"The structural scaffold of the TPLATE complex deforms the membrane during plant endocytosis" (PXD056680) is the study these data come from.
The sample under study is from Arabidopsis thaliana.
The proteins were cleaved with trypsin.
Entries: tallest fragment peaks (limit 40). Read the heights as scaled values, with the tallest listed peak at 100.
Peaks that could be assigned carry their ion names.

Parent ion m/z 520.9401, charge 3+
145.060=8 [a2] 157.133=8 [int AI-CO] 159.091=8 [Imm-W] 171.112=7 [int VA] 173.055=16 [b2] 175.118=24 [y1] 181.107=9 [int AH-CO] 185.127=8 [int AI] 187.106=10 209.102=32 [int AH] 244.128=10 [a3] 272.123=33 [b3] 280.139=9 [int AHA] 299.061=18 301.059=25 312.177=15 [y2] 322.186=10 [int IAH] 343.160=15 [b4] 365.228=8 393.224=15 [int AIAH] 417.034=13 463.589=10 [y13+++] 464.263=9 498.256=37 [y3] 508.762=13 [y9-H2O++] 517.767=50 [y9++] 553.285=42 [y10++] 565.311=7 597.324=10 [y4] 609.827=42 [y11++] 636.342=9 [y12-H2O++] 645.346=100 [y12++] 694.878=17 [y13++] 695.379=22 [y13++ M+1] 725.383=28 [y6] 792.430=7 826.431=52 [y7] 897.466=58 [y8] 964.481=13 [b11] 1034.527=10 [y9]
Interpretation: GDVAIAHATGAVWHR - 99%
Modified residues: none | Formula: C69H105N23O19 | Calculated monoisotopic mass: 1559.7957 Da | Precursor error: +1.8 ppm | Explained intensity: 88% | Bond coverage: 12 of 14 | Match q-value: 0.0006 | Neutral mass: 1559.798 Da